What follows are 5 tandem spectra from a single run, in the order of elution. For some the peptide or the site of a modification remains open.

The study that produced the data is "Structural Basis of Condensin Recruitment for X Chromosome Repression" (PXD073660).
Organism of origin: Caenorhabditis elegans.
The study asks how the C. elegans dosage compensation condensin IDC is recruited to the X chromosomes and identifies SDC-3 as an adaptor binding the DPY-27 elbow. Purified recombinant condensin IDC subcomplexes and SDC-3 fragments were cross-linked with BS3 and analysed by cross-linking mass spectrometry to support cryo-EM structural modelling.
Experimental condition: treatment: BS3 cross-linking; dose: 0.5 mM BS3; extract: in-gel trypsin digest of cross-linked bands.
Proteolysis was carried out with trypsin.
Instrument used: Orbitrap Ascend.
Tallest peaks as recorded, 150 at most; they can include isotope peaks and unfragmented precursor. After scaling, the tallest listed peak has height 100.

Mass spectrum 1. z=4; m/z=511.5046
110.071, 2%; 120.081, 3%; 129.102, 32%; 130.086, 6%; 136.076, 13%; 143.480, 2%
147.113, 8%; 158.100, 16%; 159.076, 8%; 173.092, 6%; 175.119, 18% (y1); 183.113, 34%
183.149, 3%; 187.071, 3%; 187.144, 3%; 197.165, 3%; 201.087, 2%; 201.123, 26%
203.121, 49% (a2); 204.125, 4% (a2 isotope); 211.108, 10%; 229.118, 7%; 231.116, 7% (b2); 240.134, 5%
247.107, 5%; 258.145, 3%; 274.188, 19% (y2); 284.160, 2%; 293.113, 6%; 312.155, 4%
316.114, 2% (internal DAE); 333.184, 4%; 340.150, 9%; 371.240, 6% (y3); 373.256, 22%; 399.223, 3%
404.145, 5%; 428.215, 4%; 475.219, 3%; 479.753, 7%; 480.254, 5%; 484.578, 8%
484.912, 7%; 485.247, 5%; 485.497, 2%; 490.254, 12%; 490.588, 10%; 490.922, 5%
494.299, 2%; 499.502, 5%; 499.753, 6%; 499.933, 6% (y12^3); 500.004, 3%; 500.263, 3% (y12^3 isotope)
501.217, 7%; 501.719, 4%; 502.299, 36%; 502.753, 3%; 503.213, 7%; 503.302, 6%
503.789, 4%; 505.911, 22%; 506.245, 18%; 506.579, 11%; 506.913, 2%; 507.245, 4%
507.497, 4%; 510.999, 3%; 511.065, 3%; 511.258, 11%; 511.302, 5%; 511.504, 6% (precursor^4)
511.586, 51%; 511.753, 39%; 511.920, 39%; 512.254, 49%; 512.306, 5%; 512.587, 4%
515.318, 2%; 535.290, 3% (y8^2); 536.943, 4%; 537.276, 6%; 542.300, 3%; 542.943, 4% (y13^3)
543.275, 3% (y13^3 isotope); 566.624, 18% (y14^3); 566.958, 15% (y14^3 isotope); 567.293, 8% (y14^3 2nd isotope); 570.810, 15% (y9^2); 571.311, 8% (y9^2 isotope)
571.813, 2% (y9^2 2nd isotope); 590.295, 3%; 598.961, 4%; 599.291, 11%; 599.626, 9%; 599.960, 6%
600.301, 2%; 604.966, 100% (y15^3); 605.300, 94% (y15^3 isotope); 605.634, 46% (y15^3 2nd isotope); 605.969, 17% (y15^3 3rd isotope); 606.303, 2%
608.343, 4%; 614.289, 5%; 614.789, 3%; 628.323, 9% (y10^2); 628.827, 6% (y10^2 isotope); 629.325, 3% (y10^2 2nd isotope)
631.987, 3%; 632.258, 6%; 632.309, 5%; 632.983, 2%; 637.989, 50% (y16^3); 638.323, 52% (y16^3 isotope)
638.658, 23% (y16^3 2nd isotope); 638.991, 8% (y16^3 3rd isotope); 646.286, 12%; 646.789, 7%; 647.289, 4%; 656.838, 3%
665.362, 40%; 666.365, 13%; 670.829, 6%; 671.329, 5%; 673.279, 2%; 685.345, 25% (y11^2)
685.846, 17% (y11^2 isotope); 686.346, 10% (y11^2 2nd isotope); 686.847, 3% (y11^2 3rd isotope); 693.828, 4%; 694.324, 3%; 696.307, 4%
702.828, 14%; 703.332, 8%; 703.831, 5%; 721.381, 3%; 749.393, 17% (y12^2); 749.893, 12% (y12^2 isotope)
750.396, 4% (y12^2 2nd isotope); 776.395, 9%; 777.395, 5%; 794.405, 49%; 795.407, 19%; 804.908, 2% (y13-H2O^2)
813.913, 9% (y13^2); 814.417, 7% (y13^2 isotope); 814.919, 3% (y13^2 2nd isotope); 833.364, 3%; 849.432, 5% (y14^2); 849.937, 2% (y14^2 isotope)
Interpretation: MVDAEKNDANIRE(cam)EPVR
P(correct): 35%
Not ruled out: MVDAEKNDANIREE(cam)PVR, 35%; another sequence or form, 30%
The doubt is over which residue is modified.
Neutral mass: 2041.989 Da

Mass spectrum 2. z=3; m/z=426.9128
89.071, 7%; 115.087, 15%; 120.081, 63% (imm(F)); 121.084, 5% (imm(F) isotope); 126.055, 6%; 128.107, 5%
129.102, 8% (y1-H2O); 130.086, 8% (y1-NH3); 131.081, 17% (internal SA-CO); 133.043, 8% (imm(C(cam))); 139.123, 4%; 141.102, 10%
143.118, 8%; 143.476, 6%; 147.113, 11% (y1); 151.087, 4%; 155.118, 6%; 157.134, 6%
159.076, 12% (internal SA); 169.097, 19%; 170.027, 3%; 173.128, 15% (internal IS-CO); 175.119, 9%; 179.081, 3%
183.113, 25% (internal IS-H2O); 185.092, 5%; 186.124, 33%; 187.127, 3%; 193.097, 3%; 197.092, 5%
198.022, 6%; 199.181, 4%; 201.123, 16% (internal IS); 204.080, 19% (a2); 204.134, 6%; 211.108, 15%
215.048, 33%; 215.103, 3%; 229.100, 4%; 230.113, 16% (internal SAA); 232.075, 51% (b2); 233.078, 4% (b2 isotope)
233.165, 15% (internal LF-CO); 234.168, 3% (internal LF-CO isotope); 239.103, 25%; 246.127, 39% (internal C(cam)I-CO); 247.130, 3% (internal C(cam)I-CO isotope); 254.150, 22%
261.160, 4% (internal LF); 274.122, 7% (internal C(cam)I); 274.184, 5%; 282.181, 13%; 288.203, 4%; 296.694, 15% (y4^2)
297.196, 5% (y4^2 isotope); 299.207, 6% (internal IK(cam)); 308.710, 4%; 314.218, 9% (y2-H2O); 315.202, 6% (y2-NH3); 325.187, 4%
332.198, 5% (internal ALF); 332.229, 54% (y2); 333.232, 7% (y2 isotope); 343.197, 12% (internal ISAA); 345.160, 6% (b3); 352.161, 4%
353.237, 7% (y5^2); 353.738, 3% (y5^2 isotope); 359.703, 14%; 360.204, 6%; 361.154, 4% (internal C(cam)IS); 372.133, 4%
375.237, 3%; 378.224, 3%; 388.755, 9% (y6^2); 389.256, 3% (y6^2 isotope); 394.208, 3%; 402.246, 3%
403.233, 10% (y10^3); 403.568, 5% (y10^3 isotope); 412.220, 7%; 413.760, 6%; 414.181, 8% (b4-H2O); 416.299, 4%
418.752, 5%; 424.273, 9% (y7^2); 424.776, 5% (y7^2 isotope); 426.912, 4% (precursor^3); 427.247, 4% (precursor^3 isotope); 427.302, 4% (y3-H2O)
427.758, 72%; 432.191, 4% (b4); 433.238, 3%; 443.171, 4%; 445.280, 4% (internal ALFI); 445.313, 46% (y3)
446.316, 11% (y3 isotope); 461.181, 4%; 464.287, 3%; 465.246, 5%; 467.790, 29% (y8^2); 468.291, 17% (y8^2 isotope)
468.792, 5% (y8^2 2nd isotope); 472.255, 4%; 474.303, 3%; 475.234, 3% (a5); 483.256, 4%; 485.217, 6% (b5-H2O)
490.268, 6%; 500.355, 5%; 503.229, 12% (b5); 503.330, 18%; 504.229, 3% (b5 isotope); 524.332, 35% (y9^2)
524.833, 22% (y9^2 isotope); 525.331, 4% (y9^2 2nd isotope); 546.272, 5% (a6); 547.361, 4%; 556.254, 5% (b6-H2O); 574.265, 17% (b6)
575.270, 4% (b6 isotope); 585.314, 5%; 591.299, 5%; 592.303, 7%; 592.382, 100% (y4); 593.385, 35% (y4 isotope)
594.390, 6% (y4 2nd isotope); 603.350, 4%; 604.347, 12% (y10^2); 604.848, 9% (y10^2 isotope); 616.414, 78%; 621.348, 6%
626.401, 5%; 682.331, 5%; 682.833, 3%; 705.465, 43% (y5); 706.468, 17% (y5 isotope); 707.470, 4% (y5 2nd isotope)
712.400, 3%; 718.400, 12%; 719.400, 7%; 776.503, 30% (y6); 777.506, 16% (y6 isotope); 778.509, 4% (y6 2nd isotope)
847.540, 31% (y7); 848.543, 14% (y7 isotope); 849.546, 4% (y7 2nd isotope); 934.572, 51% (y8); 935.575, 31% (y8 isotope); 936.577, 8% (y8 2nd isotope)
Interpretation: AC(cam)ISAALFIK(cam)K
P(correct): 70%
Not ruled out: another sequence or form, 30%
Neutral mass: 1277.717 Da

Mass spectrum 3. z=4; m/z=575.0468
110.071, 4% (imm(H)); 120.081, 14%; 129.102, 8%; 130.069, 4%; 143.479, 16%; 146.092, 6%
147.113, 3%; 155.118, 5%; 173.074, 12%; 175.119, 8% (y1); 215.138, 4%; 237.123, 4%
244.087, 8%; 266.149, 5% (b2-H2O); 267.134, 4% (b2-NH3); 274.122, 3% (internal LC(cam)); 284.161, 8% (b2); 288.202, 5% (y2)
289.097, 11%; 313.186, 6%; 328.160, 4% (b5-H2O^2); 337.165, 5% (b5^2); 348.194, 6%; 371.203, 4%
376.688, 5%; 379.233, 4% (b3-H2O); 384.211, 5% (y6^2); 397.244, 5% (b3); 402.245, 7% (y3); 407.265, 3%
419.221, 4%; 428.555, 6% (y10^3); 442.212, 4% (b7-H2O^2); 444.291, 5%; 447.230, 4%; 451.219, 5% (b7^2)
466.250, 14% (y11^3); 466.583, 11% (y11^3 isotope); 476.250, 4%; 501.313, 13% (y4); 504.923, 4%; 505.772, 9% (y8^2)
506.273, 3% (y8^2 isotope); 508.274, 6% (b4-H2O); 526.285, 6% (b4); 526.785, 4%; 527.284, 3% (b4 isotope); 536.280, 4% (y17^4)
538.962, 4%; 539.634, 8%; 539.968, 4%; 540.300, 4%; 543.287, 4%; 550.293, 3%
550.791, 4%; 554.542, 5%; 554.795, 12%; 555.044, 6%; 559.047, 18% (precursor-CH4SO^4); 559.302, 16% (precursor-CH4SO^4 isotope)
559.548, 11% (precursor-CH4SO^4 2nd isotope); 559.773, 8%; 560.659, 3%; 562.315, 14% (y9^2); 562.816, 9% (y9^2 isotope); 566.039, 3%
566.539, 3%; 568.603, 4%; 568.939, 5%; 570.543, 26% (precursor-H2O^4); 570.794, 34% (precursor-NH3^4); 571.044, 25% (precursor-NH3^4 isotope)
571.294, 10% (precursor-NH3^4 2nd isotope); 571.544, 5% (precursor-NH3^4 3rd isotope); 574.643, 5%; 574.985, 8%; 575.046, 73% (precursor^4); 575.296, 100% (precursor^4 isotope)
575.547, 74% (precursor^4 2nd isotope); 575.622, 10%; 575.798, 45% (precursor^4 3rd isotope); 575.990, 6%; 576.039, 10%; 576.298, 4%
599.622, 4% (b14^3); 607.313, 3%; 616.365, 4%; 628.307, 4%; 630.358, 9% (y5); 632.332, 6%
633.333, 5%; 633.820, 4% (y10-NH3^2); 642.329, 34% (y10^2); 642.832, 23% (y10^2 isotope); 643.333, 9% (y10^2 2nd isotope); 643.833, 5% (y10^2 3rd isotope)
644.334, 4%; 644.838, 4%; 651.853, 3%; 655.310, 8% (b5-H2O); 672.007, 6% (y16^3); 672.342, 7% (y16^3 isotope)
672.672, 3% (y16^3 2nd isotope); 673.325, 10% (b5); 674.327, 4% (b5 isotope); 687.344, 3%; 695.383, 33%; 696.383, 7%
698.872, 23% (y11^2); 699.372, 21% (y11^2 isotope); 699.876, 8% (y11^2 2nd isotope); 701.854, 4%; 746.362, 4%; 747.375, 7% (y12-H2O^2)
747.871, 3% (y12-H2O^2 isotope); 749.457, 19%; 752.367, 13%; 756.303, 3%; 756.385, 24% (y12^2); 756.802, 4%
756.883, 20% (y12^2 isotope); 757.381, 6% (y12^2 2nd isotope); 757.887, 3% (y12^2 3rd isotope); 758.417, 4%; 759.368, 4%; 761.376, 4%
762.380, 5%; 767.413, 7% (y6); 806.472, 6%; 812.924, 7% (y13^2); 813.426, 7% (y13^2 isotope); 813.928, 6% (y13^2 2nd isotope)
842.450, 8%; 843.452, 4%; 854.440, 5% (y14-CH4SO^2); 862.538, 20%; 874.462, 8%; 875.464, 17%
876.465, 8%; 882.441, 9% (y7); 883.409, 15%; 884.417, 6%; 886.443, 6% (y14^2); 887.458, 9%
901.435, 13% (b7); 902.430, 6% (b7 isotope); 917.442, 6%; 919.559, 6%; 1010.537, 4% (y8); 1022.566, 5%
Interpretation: (+26)-EKIEM(ox)LDLC(cam)LKDHEVNIR
P(correct): 75%
Not ruled out: another sequence or form, 25%
Neutral mass: 2296.158 Da

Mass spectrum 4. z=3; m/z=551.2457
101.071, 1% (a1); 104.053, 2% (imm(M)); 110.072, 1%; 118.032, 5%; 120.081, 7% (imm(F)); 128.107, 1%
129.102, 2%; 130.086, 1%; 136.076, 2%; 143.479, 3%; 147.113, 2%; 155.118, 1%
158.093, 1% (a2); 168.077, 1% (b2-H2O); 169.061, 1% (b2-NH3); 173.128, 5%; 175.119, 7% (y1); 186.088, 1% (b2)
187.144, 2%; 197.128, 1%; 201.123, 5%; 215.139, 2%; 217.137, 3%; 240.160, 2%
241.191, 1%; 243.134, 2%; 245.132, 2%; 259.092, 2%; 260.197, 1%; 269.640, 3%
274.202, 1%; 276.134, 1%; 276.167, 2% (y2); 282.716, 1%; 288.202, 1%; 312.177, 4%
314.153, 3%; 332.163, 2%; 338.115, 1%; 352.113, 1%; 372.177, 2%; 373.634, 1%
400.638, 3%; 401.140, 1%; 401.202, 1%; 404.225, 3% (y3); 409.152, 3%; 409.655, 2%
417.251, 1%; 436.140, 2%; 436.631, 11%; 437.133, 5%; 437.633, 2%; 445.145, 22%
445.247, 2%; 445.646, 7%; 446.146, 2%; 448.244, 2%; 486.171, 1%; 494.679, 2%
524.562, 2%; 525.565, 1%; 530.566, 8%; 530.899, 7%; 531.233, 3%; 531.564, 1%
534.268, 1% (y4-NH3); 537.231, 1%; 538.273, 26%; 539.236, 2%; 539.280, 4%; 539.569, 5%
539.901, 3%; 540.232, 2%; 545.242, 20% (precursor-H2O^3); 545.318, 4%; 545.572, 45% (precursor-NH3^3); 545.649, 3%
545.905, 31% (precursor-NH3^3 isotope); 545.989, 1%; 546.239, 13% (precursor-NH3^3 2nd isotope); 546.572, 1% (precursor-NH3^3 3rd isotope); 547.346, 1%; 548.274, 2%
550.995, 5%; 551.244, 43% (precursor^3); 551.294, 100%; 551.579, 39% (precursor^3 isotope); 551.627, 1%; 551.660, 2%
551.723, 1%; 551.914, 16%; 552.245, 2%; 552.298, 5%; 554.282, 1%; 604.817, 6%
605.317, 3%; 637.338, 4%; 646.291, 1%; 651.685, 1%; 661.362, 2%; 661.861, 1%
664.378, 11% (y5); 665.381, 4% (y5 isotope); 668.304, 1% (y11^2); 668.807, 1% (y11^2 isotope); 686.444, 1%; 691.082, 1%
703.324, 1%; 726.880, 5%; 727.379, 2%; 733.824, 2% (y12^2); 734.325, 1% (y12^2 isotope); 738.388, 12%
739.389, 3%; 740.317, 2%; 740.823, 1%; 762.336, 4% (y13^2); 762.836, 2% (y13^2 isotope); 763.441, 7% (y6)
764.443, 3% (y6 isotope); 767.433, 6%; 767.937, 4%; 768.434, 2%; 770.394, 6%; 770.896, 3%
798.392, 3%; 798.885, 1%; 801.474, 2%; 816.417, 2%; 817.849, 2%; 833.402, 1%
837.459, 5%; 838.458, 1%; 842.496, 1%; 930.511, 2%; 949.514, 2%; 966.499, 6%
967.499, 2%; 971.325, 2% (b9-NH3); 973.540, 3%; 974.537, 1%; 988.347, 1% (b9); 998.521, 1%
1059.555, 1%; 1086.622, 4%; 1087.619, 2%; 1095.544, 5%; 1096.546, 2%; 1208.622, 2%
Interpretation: QGMFSNADVLFQTR, carrying a calcium ion in place of two protons (+37.947 Da) at an undetermined site
P(correct): 75%
Not ruled out: another sequence or form, 25%
Neutral mass: 1650.715 Da

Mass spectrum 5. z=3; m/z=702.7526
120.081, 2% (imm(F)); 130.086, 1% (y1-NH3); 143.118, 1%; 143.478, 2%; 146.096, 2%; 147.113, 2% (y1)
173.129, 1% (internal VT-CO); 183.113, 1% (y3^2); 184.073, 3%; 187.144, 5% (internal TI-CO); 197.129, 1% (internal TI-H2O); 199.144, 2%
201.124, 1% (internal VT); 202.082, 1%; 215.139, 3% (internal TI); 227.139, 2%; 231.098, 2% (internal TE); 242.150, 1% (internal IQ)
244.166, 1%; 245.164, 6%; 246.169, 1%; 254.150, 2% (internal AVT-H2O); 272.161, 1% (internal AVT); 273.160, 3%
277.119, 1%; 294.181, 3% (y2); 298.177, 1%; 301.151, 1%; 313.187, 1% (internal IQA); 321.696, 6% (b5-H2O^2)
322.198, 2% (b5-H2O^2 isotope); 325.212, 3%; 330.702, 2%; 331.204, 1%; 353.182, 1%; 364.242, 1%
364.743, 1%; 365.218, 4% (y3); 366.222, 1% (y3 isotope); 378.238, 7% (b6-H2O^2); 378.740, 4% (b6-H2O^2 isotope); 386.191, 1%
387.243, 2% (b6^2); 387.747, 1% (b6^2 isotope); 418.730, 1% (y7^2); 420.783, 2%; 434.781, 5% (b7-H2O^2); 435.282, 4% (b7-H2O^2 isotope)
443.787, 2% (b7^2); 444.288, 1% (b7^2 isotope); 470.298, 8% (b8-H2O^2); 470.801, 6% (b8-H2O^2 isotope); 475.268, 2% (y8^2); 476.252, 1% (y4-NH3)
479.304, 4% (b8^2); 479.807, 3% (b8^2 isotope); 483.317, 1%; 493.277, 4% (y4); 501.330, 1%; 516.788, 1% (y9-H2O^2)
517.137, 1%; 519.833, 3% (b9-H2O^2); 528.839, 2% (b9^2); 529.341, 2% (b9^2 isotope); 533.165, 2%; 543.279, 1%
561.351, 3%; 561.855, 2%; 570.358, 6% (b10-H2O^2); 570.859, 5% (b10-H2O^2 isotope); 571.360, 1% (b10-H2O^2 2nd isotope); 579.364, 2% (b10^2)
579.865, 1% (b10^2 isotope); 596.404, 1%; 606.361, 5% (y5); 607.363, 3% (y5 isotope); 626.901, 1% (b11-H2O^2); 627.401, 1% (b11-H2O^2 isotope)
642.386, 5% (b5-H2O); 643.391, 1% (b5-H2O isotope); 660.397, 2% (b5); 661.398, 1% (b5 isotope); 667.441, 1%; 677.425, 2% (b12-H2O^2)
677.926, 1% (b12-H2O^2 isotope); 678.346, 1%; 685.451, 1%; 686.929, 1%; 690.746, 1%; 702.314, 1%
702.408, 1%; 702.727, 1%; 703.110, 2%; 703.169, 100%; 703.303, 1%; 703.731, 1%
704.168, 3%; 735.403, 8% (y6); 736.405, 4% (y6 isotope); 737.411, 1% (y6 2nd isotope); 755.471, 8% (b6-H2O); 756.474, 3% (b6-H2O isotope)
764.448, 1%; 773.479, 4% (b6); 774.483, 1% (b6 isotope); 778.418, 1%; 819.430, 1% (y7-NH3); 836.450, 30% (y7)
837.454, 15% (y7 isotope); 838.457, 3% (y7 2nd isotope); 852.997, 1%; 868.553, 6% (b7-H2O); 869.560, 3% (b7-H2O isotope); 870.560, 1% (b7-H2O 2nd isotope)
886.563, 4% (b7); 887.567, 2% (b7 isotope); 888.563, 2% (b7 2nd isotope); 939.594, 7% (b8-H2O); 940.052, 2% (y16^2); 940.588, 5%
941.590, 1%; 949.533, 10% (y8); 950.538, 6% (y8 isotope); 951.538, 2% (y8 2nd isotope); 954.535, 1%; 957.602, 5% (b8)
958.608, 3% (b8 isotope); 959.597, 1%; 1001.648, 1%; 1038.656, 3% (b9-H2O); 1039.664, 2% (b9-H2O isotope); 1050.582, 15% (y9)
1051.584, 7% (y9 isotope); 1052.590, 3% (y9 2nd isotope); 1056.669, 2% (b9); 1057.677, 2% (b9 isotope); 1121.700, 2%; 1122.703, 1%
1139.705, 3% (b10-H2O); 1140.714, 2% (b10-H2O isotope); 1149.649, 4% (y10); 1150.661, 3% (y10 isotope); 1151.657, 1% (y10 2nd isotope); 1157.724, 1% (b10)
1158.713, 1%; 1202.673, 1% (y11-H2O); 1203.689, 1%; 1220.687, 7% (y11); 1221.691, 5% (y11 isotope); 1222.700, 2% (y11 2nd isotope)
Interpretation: ARVFK(cm)LIAVTITEIQAFK
P(correct): 35%
Not ruled out: another sequence or form, 65%
Neutral mass: 2105.236 Da